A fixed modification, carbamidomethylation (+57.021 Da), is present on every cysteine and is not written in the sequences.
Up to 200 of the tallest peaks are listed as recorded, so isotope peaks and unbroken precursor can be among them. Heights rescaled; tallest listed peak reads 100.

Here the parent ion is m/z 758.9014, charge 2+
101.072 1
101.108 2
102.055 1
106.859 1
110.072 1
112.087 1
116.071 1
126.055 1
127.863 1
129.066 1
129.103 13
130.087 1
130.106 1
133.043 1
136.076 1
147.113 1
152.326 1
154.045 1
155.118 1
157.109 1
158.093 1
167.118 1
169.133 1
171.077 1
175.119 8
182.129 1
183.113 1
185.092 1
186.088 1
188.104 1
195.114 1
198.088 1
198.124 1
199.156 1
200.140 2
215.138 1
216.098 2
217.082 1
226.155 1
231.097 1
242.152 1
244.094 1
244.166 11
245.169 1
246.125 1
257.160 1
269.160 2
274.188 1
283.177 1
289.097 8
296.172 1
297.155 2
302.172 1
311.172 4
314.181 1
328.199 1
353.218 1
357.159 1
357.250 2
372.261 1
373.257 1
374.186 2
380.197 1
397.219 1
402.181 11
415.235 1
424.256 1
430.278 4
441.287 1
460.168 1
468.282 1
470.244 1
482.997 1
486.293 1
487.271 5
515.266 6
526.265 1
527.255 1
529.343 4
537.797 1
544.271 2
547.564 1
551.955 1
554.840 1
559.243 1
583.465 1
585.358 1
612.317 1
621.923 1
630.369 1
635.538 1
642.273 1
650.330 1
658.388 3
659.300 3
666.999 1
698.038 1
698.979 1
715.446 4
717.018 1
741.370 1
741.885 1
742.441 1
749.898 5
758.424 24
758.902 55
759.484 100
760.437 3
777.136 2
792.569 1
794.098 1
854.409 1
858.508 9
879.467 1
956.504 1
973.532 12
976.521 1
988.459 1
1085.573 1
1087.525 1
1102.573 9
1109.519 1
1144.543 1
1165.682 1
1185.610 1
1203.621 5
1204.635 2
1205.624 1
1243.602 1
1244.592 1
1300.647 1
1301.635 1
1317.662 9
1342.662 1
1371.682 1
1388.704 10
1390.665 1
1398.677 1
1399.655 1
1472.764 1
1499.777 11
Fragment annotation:
y1 +R	175.12
y2 +V	274.19
y3 +V	373.26
y4 +G	430.28
y5 +V	529.34
y6 +E	658.39
y8 +VT	858.51
y9 +D	973.53
y9^2	487.27
y10 +E	1102.57
y11 +T	1203.62
y12 +N	1317.66
y13 +A	1388.70
b2 +KA	200.14
b3 +N	314.18
b4 +T	415.24
b5 +E	544.27
b6 +D	659.30
b9 +VTE	988.46
b10 +V	1087.53
b11 +G	1144.54
b12 +V	1243.60
y1-H2O	157.11
y1-NH3	158.09
y2-NH3	257.16
y9-NH3	956.50
y11-H2O	1185.61
y12-NH3	1300.65
y12-H2O^2	650.33
y13-NH3	1371.68
b2-H2O	182.13
b2-NH3	183.11
b3-H2O	296.17
b3-NH3	297.16
b4-H2O	397.22
b5-H2O	526.27
b5-NH3	527.26
b6-NH3	642.27
a1	101.11
prec-H2O^2	749.90
prec^2	758.90
AN internal	186.09
NT-CO internal	188.10
NT-H2O internal	198.09
NT internal	216.10
TE internal	231.10
NTED internal	460.17
imm E	102.06
imm R-NH3	112.09
y11 isotope	1204.64
Call: KANTEDVTEVGVVR
Confidence in the match: high
Runners-up: -
Calculated monoisotopic mass: 1515.7893 Da; Precursor mass error: -0.7 ppm; Backbone bonds with an ion: 12 of 13; From protein: Golgi/lysosome glycoprotein 1 (Tb08.26N11.310, Q581Z5); Measured neutral mass: 1515.788 Da; Residues whose order the peaks leave open: V7-T8

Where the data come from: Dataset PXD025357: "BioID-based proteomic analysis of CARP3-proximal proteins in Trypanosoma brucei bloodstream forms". Derived from Trypanosoma brucei. Sample details: material: cells; time: bloodstream form. The proteins were cleaved with trypsin. Data were collected on Q Exactive. Fragment peaks have been charge-reduced to 1+ wherever their charge could be determined.